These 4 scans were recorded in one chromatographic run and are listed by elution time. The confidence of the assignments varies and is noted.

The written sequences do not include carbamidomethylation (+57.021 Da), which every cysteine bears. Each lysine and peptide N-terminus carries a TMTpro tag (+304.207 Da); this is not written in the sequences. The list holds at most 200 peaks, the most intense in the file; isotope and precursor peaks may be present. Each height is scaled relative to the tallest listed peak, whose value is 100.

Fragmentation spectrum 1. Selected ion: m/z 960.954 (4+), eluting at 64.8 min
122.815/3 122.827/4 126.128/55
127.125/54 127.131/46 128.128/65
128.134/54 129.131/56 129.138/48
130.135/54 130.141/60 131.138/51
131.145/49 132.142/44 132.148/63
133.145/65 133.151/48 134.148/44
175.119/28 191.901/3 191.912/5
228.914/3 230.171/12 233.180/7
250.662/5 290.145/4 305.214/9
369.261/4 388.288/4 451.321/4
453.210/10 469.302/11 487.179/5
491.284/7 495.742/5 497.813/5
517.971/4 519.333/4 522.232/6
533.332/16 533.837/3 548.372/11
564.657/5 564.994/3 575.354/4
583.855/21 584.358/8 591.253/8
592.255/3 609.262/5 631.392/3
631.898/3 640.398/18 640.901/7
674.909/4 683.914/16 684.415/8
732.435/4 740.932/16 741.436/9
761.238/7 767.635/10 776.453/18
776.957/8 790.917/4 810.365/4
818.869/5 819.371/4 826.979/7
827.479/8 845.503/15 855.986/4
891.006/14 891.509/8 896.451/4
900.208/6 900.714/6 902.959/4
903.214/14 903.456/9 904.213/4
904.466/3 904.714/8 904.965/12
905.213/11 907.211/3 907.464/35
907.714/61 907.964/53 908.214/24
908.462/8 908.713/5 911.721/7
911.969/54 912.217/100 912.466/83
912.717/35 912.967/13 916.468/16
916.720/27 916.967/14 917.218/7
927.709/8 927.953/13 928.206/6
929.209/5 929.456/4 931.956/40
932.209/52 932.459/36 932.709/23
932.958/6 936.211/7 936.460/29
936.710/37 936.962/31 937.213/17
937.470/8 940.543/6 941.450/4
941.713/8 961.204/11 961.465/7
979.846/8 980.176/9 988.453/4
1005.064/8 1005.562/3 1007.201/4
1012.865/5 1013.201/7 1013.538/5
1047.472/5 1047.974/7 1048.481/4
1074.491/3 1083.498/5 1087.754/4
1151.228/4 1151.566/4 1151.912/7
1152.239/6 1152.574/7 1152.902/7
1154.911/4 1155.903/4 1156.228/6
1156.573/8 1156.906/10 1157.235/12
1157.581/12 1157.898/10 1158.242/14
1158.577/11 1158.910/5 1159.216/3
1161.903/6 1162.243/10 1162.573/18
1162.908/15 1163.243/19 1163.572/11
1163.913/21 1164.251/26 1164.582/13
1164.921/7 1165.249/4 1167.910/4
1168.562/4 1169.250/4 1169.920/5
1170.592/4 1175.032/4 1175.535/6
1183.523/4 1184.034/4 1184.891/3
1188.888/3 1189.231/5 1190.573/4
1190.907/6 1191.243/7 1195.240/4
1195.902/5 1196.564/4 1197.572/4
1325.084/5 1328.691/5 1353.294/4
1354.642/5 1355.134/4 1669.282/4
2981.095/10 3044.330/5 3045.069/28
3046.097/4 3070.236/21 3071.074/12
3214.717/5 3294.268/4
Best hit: KAEGATLSNATGAVESTSQAGDRGS[+79.9663]VSS[+79.9663]YDR
Confidence: 0.40
Alternatives: KAEGATLSNATGAVES[+79.9663]TSQAGDRGSVSS[+79.9663]YDR 0.20; KAEGATLSNATGAVESTS[+79.9663]QAGDRGSVSS[+79.9663]YDR 0.20; KAEGATLSNATGAVEST[+79.9663]SQAGDRGSVSS[+79.9663]YDR 0.05
Same sequence; the site is what is uncertain.
Ion assignments (best match): tag reporter (126.128), tag reporter (127.125), tag reporter (127.131), tag reporter (128.128), tag reporter (128.134), tag reporter (129.131), tag reporter (129.138), tag reporter (130.135), tag reporter (130.141), tag reporter (131.138), tag reporter (131.145), tag reporter (132.142), tag reporter (132.148), tag reporter (133.145), tag reporter (133.151), tag reporter (134.148), y1 (175.119), y2 (290.145), tag ion (305.214), b1++ (369.261), y3 (453.210), b3++ (469.302), b4++ (497.813), y4-H3PO4 (522.232), b5++ (533.332), b5++ M+1 (533.837), b6++ (583.855), b6++ M+1 (584.358), y5-H3PO4 (609.262), b7-H2O++ (631.392), b7-H2O++ M+1 (631.898), b7++ (640.398), b7++ M+1 (640.901), b8-H2O++ (674.909), b8++ (683.914), b8++ M+1 (684.415), b9++ (740.932), b9++ M+1 (741.436), b10++ (776.453), b10++ M+1 (776.957), b11++ (826.979), b11++ M+1 (827.479), b13++ (891.006), b13++ M+1 (891.509), precursor-H3PO4++++ (936.460), precursor-H3PO4++++ M+1 (936.710), precursor-H3PO4++++ M+2 (936.962), precursor-H3PO4++++ M+3 (937.213), b14++ (940.543), b15++ (1005.064), b15++ M+1 (1005.562)

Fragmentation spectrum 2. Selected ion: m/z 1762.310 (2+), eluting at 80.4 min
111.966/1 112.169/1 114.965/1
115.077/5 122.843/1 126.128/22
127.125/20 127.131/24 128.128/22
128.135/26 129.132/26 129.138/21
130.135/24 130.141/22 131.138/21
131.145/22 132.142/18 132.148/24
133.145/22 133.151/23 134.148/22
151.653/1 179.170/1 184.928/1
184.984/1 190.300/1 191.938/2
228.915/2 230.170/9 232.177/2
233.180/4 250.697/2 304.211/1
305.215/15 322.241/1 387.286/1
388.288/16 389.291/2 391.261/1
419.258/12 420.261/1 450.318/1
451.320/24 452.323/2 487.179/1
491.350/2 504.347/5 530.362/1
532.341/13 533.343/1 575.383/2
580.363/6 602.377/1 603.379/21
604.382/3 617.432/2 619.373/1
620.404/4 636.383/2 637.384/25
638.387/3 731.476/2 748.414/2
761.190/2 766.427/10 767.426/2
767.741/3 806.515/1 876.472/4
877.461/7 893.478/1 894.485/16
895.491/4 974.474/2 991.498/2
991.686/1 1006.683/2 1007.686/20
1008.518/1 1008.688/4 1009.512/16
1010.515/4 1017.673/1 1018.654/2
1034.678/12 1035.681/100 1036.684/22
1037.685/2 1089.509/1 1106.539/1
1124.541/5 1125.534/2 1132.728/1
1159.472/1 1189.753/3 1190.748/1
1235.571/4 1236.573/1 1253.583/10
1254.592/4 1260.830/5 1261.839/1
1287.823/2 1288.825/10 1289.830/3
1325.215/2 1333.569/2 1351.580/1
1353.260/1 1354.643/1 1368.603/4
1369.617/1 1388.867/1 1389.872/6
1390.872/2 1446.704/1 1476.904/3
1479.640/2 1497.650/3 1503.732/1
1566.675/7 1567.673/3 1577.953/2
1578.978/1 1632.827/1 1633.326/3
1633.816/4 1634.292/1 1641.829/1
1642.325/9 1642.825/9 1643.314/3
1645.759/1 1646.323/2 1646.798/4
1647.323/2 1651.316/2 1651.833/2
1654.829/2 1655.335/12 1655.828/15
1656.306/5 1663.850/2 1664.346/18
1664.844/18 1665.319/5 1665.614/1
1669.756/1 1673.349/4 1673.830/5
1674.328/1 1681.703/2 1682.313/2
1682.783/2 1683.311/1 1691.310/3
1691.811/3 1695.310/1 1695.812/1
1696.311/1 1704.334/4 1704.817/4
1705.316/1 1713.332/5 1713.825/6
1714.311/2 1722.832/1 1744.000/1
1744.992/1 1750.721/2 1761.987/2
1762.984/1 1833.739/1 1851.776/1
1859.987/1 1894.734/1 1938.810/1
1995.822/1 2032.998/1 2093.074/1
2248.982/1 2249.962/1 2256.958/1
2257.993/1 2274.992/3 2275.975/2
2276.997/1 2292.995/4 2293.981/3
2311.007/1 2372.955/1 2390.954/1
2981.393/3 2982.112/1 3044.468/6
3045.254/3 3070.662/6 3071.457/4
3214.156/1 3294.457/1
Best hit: NLAKPGVTSTS[+79.9663]DS[+79.9663]EDEDDQEGEK
Confidence: 0.90
Alternatives: NLAKPGVTST[+79.9663]SDS[+79.9663]EDEDDQEGEK 0.05
Same sequence; the site is what is uncertain.
Ion assignments (best match): tag reporter (126.128), tag reporter (127.125), tag reporter (127.131), tag reporter (128.128), tag reporter (128.135), tag reporter (129.132), tag reporter (129.138), tag reporter (130.135), tag reporter (130.141), tag reporter (131.138), tag reporter (131.145), tag reporter (132.142), tag reporter (132.148), tag reporter (133.145), tag reporter (133.151), tag reporter (134.148), tag ion (305.215), a1 (391.261), b1 (419.258), b1 M+1 (420.261), y1 (451.320), y1 M+1 (452.323), a2 (504.347), internal KP (530.362), b2 (532.341), b2 M+1 (533.343), a3 (575.383), y2 (580.363), b3 (603.379), b3 M+1 (604.382), internal LAK (617.432), y3-H2O (619.373), y3 (637.384), y3 M+1 (638.387), y4-H2O (748.414), y4 (766.427), y4 M+1 (767.426), y5-H2O (876.472), y5-NH3 (877.461), y5 (894.485), y5 M+1 (895.491), y6-H2O (991.498), a4 (1007.686), a4 M+1 (1008.688), y6 (1009.512), y6 M+1 (1010.515), b4-H2O (1017.673), b4-NH3 (1018.654), b4 (1035.681), b4 M+1 (1036.684), b4 M+2 (1037.685), y7-H2O (1106.539), y7 (1124.541), b5 (1132.728), b6 (1189.753), b6 M+1 (1190.748), y8-H2O (1235.571), y8-H2O M+1 (1236.573), y8 (1253.583), y8 M+1 (1254.592), a7 (1260.830), a7 M+1 (1261.839), b7 (1288.825), b7 M+1 (1289.830), y9-NH3 (1351.580), y9 (1368.603), y9 M+1 (1369.617), b8 (1389.872), b8 M+1 (1390.872), b9 (1476.904), y10-H2O (1479.640), y10 (1497.650), y11-H3PO4 (1566.675), y11-H3PO4 M+1 (1567.673), b10 (1577.953), y12-H3PO4 (1681.703), precursor-H3PO4++ (1713.332), precursor-H3PO4++ M+1 (1713.825), b12 (1859.987), y19-H3PO4 (2390.954)

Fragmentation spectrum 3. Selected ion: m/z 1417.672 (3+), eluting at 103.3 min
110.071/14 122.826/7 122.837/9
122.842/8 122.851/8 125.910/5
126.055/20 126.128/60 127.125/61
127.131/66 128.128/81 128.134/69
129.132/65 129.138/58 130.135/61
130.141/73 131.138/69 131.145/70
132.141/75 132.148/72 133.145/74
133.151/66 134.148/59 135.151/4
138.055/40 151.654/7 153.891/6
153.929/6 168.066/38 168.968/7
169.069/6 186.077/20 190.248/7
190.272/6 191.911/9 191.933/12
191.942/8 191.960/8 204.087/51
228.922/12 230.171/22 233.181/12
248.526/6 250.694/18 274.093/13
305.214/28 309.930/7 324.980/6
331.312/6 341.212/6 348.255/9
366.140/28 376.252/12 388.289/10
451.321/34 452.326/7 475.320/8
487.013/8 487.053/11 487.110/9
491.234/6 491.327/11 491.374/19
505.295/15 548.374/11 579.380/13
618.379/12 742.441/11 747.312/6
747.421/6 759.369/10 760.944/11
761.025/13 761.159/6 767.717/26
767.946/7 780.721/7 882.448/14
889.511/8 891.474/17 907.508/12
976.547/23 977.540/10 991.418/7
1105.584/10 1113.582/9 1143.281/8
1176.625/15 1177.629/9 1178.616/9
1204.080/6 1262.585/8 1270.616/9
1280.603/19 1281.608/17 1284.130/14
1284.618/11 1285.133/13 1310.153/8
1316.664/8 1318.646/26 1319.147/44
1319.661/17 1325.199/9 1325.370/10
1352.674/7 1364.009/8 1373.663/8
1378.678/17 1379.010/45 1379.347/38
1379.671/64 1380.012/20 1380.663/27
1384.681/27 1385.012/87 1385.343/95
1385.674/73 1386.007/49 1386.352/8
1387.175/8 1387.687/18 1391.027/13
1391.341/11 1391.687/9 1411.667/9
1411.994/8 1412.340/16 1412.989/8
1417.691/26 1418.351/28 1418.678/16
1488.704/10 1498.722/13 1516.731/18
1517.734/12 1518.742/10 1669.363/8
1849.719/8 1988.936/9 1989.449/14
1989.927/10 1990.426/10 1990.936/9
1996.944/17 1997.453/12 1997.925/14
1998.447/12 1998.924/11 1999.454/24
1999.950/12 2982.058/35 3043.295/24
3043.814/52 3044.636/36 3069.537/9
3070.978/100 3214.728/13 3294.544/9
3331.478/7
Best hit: AELEEM[+15.9949]EEVHPS[+79.9663]DEEEEETKAESFYQK
Confidence: 0.90
Alternatives: AELEEM[+15.9949]EEVHPSDEEEEET[+79.9663]KAESFYQK 0.05
Same sequence; the site is what is uncertain.
Ion assignments (best match): imm. H (110.071), tag reporter (126.128), tag reporter (127.125), tag reporter (127.131), tag reporter (128.128), tag reporter (128.134), tag reporter (129.132), tag reporter (129.138), tag reporter (130.135), tag reporter (130.141), tag reporter (131.138), tag reporter (131.145), tag reporter (132.141), tag reporter (132.148), tag reporter (133.145), tag reporter (133.151), tag reporter (134.148), tag reporter (135.151), tag ion (305.214), a1 (348.255), b1 (376.252), y1 (451.321), y1 M+1 (452.326), b2 (505.295), y2 (579.380), b3 (618.379), y3 (742.441), b4 (747.421), b10++ (759.369), y4 (889.511), y5 (976.547), y6 (1105.584), y13++ (1113.582), y7 (1176.625), y7 M+1 (1177.629), b9-CH4SO (1316.664), y17-H3PO4++ (1318.646), y17-H3PO4++ M+1 (1319.147), precursor-H3PO4+++ (1385.012), precursor-H3PO4+++ M+1 (1385.343), precursor-H3PO4+++ M+2 (1385.674), precursor-H3PO4+++ M+3 (1386.007), y18-H3PO4++ (1387.175), y18-H3PO4++ M+1 (1387.687), precursor-H2O+++ (1411.667), precursor-H2O+++ M+1 (1411.994), precursor-H2O+++ M+2 (1412.340)

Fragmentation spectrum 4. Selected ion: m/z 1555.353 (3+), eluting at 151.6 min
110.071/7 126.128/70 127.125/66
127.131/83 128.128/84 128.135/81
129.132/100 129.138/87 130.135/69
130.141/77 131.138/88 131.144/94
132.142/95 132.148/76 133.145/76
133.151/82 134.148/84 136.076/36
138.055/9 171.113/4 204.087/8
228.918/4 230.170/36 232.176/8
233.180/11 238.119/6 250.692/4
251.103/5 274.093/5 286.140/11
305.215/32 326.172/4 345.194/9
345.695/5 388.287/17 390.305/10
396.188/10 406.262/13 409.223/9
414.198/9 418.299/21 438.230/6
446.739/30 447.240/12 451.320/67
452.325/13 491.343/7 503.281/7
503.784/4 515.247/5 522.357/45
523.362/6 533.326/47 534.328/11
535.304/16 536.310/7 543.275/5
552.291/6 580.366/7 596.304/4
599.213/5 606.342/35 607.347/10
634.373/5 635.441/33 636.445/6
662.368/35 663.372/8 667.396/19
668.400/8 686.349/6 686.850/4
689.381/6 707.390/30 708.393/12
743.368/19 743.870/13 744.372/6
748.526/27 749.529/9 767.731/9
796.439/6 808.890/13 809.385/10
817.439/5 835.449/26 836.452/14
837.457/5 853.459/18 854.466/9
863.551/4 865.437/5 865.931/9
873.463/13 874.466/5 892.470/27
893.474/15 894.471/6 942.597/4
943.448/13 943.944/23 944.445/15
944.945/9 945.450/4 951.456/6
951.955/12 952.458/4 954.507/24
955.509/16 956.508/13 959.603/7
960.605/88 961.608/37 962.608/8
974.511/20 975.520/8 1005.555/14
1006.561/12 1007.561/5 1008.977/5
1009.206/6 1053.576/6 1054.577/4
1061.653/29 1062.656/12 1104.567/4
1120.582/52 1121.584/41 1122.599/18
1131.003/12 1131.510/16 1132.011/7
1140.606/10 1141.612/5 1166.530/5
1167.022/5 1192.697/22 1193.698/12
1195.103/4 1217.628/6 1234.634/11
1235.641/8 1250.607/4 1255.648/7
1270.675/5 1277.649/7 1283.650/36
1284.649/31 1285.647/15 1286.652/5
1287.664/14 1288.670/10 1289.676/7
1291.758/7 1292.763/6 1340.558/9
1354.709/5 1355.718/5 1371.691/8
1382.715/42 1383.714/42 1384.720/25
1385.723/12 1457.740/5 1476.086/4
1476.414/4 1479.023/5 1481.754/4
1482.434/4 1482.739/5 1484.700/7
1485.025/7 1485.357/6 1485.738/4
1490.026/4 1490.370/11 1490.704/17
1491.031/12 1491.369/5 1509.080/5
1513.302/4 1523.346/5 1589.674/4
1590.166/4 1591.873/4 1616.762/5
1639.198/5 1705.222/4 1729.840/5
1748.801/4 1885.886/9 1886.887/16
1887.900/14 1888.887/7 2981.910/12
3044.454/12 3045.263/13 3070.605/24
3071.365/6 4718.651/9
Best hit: IDEPNTPYHNMIGDDEDAYS[+79.9663]DS[+79.9663]EGNEVMTPDILAK
Confidence: 0.60
Alternatives: IDEPNTPYHNMIGDDEDAY[+79.9663]SDS[+79.9663]EGNEVMTPDILAK 0.20; IDEPNTPYHNMIGDDEDAY[+79.9663]S[+79.9663]DSEGNEVMTPDILAK 0.15
Same sequence; the site is what is uncertain.
Ion assignments (best match): imm. H (110.071), tag reporter (126.128), tag reporter (127.125), tag reporter (127.131), tag reporter (128.128), tag reporter (128.135), tag reporter (129.132), tag reporter (129.138), tag reporter (130.135), tag reporter (130.141), tag reporter (131.138), tag reporter (131.144), tag reporter (132.142), tag reporter (132.148), tag reporter (133.145), tag reporter (133.151), tag reporter (134.148), imm. Y (136.076), internal IGD (286.140), tag ion (305.215), internal PDI (326.172), a1 (390.305), b1 (418.299), y1 (451.320), y1 M+1 (452.325), y2 (522.357), y2 M+1 (523.362), b2 (533.326), b2 M+1 (534.328), a3 (634.373), y3 (635.441), y3 M+1 (636.445), b3 (662.368), b3 M+1 (663.372), b9++ (686.349), b9++ M+1 (686.850), b10++ (743.368), b10++ M+1 (743.870), b10++ M+2 (744.372), y4 (748.526), y4 M+1 (749.529), y12++ (796.439), b11++ (808.890), b11++ M+1 (809.385), y5 (863.551), b12++ (865.437), b12++ M+1 (865.931), b5 (873.463), b5 M+1 (874.466), y6-H2O (942.597), b14++ (951.456), b14++ M+1 (951.955), b14++ M+2 (952.458), y6 (960.605), y6 M+1 (961.608), y6 M+2 (962.608), b6 (974.511), b6 M+1 (975.520), b15++ (1008.977), y7 (1061.653), y7 M+1 (1062.656), b17++ (1131.003), b17++ M+1 (1131.510), b17++ M+2 (1132.011), b18++ (1166.530), b18++ M+1 (1167.022), y8 (1192.697), y8 M+1 (1193.698), b8 (1234.634), b8 M+1 (1235.641), y9 (1291.758), y9 M+1 (1292.763), b9 (1371.691), a10 (1457.740), b10 (1485.738), y12 (1591.873), b11 (1616.762), b12 (1729.840)

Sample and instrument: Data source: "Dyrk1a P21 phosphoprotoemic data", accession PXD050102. Sample species: Mus musculus. Sample conditions: material: whole brain; time: postnatal day 21; extract: phosphopeptide immunoaffinity enrichment. Proteins were subjected to digestion with trypsin. Recorded with HCD fragmentation (instrument: Orbitrap Fusion).